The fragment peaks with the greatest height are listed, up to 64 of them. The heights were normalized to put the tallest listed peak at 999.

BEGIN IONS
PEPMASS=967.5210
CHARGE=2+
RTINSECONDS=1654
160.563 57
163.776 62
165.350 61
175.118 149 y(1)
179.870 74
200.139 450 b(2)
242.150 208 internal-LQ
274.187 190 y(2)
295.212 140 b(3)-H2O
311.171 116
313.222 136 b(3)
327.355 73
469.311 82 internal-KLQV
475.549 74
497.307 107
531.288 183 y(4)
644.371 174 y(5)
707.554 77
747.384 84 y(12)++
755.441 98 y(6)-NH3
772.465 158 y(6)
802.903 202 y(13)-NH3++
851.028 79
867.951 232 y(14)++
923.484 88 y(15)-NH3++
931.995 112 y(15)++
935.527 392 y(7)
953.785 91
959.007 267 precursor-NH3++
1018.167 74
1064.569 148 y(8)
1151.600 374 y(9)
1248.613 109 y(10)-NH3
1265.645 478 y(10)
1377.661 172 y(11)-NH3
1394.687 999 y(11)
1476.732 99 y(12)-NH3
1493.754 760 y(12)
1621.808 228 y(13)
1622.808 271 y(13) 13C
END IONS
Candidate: AKLQVENSEYKIQEVR (prob. 0.99)
PTMs: none
Molecular formula: C84H140N24O28
Calculated monoisotopic mass: 1933.0269 Da
Mass error: +0.3 ppm
Cleavages seen: 14 of 15
From protein: Outer membrane efflux protein (Fjoh_1266, A5FKH5)
Observed mass: 1933.027 Da
Residues whose order the peaks leave open: Q13-E14

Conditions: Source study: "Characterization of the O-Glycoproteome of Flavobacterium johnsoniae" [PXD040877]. The sample was sourced from Flavobacterium johnsoniae UW101. Sample details: strain: UW101; extract: SDS-PAGE gel bands, trypsin digest. Proteolysis: trypsin. MS/MS acquired on Orbitrap Fusion Lumos.